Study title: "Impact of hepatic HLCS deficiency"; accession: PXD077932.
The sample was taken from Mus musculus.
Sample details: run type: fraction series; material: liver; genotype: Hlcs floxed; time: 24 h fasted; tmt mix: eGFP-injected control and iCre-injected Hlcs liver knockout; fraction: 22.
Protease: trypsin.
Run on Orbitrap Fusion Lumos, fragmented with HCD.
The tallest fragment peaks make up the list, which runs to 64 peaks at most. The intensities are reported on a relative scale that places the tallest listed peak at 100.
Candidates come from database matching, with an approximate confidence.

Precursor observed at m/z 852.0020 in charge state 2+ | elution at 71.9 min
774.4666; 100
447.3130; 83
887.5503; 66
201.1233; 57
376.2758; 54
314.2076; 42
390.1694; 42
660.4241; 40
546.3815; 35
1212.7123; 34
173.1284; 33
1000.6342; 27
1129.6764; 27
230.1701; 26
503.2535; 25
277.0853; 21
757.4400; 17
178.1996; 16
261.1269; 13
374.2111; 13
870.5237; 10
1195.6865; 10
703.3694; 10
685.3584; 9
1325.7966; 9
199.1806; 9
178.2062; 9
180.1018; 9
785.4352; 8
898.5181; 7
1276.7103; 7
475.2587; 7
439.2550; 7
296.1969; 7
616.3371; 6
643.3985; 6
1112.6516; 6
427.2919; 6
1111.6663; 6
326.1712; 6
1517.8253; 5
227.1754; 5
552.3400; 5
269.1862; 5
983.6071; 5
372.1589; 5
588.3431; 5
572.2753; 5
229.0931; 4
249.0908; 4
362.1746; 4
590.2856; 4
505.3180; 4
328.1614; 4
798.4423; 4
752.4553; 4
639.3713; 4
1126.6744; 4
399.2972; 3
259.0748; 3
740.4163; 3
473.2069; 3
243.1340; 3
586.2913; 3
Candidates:
#1 TVLIM(ox)ELINNVAK(tmt) (0.99)
Molecular formula: C73[13C]4H136N17[15N]O22S; Share of listed intensity explained: 87%; Bond coverage: 11 of 12; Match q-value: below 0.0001; Protein match: ATP synthase F(1) complex catalytic subunit beta, mitochondrial (Atp5f1b, P56480); Position in protein: 213-225; Precursor neutral mass: 1701.989 Da; Residues whose order the peaks leave open: T1-V2
Peak identities:
173.1284,a(2)
199.1806,int(LI-CO)
201.1233,b(2)
227.1754,int(LI)
229.0931,int(NN)
230.1701,intact tag
243.1340,int(EL)
249.0908,int(M(ox)E-CO)
259.0748,int(M(ox)E-H2O)
261.1269,int(IM(ox))
277.0853,int(M(ox)E)
296.1969,b(3)-H2O
314.2076,b(3)
328.1614,int(NNV)
372.1589,int(IM(ox)E-H2O)
374.2111,int(LIM(ox))
376.2758,y(1)
390.1694,int(IM(ox)E)
399.2972,a(4)
427.2919,b(4)
447.3130,y(2)
503.2535,int(LIM(ox)E)
546.3815,y(3)
639.3713,b(6)-CH4SO
643.3985,y(4)-NH3
660.4241,y(4)
685.3584,b(6)-H2O
703.3694,b(6)
752.4553,b(7)-CH4SO
757.4400,y(5)-NH3
774.4666,y(5)
798.4423,b(7)-H2O
870.5237,y(6)-NH3
887.5503,y(6)
983.6071,y(7)-NH3
1000.6342,y(7)
1111.6663,y(8)-H2O
1112.6516,y(8)-NH3
1129.6764,y(8)
1212.7123,y(9)-CH4SO
1276.7103,y(9)
1325.7966,y(10)-CH4SO